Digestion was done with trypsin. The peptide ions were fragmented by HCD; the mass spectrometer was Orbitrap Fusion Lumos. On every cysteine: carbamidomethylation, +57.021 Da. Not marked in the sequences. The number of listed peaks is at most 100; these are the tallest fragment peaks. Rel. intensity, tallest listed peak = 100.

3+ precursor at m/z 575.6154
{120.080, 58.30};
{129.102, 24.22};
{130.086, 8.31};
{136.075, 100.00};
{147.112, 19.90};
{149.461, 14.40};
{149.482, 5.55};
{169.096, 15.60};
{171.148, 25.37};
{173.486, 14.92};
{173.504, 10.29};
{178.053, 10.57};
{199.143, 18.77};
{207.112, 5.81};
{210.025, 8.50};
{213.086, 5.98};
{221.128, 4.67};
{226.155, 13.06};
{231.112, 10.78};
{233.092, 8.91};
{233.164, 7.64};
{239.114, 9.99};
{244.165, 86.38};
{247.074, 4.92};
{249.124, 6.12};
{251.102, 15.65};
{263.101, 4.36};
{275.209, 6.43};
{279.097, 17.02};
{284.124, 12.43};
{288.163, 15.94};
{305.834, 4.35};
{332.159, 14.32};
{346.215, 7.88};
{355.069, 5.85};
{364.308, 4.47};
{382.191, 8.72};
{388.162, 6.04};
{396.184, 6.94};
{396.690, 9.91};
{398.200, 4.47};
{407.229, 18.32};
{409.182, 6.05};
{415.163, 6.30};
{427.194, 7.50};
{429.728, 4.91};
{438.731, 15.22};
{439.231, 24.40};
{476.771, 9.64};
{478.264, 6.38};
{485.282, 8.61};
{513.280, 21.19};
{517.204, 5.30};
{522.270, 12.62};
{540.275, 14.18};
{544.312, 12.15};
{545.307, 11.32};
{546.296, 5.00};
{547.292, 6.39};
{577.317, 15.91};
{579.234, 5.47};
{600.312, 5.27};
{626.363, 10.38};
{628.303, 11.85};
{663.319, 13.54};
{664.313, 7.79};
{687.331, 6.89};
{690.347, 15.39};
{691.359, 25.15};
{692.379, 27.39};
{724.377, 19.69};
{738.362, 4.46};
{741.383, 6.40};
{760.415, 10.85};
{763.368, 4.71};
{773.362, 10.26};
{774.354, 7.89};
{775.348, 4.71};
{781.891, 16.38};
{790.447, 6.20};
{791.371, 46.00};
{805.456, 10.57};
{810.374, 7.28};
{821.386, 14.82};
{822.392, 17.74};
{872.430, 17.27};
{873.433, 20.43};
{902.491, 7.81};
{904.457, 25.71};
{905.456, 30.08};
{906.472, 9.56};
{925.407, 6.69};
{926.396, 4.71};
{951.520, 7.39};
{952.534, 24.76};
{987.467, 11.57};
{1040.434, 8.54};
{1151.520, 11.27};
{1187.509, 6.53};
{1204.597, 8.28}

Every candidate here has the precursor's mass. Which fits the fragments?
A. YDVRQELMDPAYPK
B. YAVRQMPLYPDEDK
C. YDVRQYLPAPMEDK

Candidate A: YDVRQELMDPAYPK. Compare the matched b and y ions: 11 for A, 1 for B and 2 for C.

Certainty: 99%
Labelled peaks: 147.112 = y(1) | 244.165 = y(2) | 407.229 = y(3) | 478.264 = y(4) | 288.163 = y(5)++ | 690.347 = y(6) | 821.386 = y(7) | 279.097 = b(2) | 791.371 = b(6) | 396.184 = b(6)++ | 904.457 = b(7) | 129.102 = y(1)-H2O | 130.086 = y(1)-NH3 | 226.155 = y(2)-H2O | 773.362 = b(6)-H2O | 774.354 = b(6)-NH3 | 251.102 = a(2) | 763.368 = a(6) | 284.124 = internal-DPA | 332.159 = internal-PAY | 415.163 = internal-MDPA | 513.280 = internal-VRQE | 136.075 = Y immonium
Another precursor seems to contribute: HTTSIFDDFSHYEK (3+, m/z 576.26): 239.114 = b(2) | 427.194 = b(4) | 540.275 = b(5) | 810.374 = y(6) | 925.407 = y(7) | 1040.434 = y(8)